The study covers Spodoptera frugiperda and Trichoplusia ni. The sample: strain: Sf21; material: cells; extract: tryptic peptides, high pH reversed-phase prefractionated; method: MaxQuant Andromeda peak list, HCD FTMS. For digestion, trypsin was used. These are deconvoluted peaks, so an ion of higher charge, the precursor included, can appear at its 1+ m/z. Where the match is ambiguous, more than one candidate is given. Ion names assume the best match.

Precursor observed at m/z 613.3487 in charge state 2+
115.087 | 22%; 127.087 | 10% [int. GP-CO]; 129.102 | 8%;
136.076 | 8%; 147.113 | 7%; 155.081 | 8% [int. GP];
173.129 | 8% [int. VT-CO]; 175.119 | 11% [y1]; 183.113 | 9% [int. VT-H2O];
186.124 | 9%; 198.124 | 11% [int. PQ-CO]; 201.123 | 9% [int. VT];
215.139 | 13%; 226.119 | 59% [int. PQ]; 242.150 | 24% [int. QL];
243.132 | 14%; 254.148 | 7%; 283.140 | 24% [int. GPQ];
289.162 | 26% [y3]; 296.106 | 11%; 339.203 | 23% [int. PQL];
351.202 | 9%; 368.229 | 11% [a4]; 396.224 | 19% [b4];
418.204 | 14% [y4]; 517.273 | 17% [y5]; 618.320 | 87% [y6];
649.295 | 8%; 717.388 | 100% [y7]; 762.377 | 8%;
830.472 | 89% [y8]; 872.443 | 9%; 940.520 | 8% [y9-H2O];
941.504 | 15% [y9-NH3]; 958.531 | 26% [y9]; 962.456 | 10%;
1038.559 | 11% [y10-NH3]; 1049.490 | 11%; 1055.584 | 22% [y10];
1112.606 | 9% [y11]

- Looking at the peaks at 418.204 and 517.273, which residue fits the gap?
  The residue matching the gap of 99.069 is valine (V), residue mass 99.068.

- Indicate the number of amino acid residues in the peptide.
  Number of residues: 12.

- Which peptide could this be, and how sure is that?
  IGPQLVTVEGGR
Probability correct: 99%
Could also be: n/a

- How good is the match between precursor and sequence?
  That is an error of +0.2 ppm, since the calculated m/z is 613.3486.